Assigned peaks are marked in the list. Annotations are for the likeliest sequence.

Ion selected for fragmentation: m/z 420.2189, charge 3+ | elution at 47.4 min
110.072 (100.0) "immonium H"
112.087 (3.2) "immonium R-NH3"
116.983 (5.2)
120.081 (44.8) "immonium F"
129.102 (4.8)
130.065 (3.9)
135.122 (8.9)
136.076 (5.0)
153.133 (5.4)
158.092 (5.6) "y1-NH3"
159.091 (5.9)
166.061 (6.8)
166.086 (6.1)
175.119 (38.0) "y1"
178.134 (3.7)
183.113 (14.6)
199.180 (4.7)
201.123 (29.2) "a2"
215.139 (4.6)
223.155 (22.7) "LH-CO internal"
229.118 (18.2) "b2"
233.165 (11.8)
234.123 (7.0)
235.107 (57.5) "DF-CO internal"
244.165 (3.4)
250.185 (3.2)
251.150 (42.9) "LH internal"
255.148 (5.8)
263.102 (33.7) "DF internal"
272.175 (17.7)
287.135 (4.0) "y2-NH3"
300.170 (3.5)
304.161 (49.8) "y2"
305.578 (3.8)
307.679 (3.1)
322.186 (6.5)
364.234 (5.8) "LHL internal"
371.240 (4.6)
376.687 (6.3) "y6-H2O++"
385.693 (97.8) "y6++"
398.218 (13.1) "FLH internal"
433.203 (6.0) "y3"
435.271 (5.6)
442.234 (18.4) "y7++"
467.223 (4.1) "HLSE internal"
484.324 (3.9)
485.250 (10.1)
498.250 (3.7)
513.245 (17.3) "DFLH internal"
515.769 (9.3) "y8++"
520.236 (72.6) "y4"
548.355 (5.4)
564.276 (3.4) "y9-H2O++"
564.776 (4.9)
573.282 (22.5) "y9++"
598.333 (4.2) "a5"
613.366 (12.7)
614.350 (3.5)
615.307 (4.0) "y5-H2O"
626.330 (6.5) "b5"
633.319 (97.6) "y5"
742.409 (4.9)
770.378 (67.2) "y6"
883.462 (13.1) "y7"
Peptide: IDFLHLSEER
Chance of being right: 99%
Molecular formula: C56H87N15O18 | Monoisotopic mass: 1257.6354 Da | Explained intensity: 82% | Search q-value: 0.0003 | Protein match: Histone-lysine N-methyltransferase Smyd1 (Smyd1, P97443) | Residues: 253-262 | Observed mass: 1257.635 Da | Cleavage: one end was not made by the enzyme | Order not fixed by the main ion series: none

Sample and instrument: The sample analysed here came from Mus musculus. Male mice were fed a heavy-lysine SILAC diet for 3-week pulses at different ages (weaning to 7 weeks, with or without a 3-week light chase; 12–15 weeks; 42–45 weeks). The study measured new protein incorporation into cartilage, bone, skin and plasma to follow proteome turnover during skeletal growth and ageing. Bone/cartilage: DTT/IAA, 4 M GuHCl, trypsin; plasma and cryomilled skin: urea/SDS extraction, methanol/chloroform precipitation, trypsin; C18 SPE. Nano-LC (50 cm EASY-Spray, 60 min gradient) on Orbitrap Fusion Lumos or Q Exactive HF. Conditions of this sample: treatment: pulsed SILAC heavy lysine diet. The protease here was trypsin. Fragmentation | HCD.